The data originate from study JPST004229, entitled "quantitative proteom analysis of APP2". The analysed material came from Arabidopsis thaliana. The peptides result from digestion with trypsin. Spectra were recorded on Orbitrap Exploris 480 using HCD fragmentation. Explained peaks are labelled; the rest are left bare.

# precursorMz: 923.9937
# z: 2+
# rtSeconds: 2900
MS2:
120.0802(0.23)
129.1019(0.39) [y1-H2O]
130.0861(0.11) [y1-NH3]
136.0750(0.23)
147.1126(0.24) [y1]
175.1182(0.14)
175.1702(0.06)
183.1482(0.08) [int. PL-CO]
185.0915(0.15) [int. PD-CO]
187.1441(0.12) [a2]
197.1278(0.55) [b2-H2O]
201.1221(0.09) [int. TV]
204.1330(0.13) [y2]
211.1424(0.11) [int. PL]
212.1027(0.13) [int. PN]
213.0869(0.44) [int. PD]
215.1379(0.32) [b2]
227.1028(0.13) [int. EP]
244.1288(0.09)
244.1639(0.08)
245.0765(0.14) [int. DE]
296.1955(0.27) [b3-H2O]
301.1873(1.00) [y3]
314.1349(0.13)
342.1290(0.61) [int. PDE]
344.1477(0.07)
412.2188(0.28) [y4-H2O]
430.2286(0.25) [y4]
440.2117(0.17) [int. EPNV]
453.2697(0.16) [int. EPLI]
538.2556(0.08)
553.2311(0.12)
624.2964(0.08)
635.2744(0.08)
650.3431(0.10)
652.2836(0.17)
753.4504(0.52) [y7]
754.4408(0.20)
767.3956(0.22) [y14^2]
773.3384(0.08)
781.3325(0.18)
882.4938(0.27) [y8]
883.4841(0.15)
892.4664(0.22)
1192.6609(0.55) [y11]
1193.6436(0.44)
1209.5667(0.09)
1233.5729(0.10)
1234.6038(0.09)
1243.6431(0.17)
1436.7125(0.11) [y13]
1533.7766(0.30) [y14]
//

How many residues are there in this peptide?
Residues: 17.

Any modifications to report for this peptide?
No, none to report.

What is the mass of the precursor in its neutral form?
1845.973 Da, where the mass equals 2 times (m/z − 1.00728).

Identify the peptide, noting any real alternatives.
1) LTVPDEPNVEPLIEPGK | 0.99

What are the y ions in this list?
y1, y2, y3, y4, y7, y8, y11, y13 and y14.

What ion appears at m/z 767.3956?
The ion y14^2 accounts for m/z 767.3956: the last 14 residues (PDEPNVEPLIEPGK), charge 2+.

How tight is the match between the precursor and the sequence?
The theoretical m/z is 923.9935, which gives an error of +0.2 ppm.